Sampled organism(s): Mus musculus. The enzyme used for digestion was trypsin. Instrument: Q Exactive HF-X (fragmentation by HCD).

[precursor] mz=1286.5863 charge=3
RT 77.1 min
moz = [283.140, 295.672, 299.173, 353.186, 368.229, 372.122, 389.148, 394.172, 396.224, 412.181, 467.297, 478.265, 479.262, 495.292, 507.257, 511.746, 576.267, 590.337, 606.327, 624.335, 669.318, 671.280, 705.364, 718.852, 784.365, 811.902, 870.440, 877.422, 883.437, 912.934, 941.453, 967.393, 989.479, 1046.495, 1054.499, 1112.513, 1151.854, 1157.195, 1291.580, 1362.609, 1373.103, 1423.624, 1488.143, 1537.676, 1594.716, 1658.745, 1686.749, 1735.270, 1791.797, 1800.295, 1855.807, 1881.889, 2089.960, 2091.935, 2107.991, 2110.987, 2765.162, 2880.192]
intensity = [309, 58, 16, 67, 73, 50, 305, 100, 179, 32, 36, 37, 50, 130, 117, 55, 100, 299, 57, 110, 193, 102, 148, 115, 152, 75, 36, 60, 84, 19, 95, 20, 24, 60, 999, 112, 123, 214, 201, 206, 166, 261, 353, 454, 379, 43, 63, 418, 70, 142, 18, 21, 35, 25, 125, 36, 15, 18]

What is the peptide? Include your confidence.
1. MQEPGQIVETYTEEDPEGAMSVVSVETTDDGTTRR (confidence 99%)

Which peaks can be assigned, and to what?
590.337 y5+ | 295.672 y5++ | 705.364 y6+ | 353.186 y6++ | 511.746 y9++ | 576.267 y10++ | 669.318 y12++ | 718.852 y13++ | 811.902 y15++ | 877.422 y16++ | 912.934 y17++ | 1881.889 y18+ | 941.453 y18++ | 2107.991 y20+ | 1054.499 y20++ | 1291.580 y24++ | 1373.103 y25++ | 1423.624 y26++ | 1488.143 y27++ | 1537.676 y28++ | 1157.195 y32+++ | 389.148 b3+ | 671.280 b6+ | 784.365 b7+ | 883.437 b8+ | 372.122 b3-NH3+ | 283.140 PGQ internal | 299.173 GQI internal | 396.224 PGQI internal | 412.181 QEPG internal | 495.292 PGQIV internal | 624.335 PGQIVE internal